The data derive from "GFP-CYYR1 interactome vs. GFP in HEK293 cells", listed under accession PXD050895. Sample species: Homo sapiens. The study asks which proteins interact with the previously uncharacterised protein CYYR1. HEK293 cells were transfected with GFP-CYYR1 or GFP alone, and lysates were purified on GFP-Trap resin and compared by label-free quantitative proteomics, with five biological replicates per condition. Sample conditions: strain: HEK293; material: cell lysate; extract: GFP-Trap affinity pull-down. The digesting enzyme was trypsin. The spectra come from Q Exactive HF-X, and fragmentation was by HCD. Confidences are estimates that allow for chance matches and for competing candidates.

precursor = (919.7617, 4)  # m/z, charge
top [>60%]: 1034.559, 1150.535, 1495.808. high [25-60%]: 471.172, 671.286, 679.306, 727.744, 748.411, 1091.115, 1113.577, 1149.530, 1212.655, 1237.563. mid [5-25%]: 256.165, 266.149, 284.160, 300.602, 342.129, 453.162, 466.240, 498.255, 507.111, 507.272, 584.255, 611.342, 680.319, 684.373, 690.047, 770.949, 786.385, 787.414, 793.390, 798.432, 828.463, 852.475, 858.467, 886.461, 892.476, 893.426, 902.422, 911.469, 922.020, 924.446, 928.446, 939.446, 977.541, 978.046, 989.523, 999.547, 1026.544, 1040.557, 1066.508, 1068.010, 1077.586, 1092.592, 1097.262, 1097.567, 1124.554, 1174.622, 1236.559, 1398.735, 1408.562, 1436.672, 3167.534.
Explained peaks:
498.255,y4
611.342,y5
852.475,y7
999.547,y8
1113.577,y9
1212.655,y10
1398.735,y12
1495.808,y13
748.411,y13^2+
466.240,b4
787.414,b7
858.467,b8
770.949,b14^2+
828.463,b15^2+
977.541,b18^2+
1034.559,b19^2+
690.047,b19^3+
1091.115,b20^2+
727.744,b20^3+
928.446,b9-NH3
1040.557,b10-H2O
1174.622,b22-NH3^2+
266.149,int. PSV-H2O
284.160,int. PSV
978.046,b18^2+ iso1
Assignment: SHQLIHAASLKLLQDQGLNIPSVVNFQIISTYK [0.90]
Modifications: none | Molecular formula: C167H271N45O48 | Theoretical neutral mass: 3675.0148 Da | Bond coverage: 15 of 32 | From protein: Zinc finger CCCH-type antiviral protein 1-like (ZC3HAV1L, Q96H79) | Residues: 210-242 | Protein's organism: Homo sapiens | Measured neutral mass: 3675.018 Da | Residues the ladder does not order: S1-L4, I5-A7, S9-Q14, Q16-L18, S22-V23, Q27-I28, S30-K33